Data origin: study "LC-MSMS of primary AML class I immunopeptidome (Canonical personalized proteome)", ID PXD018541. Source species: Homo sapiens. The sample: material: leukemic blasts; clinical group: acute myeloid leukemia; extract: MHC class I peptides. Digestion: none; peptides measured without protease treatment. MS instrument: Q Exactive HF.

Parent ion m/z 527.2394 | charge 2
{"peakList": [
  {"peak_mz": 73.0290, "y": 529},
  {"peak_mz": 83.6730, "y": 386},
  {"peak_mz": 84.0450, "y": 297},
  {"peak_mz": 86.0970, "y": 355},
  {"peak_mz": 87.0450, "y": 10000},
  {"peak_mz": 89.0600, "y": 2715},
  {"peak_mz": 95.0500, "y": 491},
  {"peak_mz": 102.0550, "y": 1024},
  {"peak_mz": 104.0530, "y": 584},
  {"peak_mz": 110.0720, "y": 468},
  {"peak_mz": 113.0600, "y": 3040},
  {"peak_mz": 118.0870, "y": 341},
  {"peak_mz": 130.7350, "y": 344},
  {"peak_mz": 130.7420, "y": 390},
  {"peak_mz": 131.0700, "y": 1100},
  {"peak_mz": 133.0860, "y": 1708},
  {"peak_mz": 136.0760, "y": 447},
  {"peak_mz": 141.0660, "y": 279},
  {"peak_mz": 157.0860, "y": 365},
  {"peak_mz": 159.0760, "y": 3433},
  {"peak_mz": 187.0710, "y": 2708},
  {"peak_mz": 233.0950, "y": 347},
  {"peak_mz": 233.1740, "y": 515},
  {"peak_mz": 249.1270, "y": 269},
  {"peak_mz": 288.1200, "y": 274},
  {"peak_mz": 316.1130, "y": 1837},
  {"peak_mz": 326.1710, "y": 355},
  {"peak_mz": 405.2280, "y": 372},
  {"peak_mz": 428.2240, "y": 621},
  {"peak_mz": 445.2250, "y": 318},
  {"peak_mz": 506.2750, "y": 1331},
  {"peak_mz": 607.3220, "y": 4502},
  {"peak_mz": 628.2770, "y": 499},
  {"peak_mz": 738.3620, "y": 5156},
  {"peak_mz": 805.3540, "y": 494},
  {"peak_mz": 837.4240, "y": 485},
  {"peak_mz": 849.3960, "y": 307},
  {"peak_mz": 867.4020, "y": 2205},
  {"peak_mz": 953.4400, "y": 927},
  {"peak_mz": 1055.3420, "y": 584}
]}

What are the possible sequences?
DAEMTTRMV 0.99

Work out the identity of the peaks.
118.0870: y1, 249.1270: y2, 405.2280: y3, 506.2750: y4, 607.3220: y5, 738.3620: y6, 867.4020: y7, 187.0710: b2, 316.1130: b3, 805.3540: b7, 849.3960: y7-18, 159.0760: a2, 288.1200: a3, 233.0950: internal-MT, 84.0450: E-18 immonium, 102.0550: E immonium, 104.0530: M immonium

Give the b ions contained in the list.
b2, b3 and b7.

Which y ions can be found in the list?
y1, y2, y3, y4, y5, y6 and y7.

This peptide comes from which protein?
Proteasome subunit beta type-10 (PSMB10, P40306), residues 90 to 98.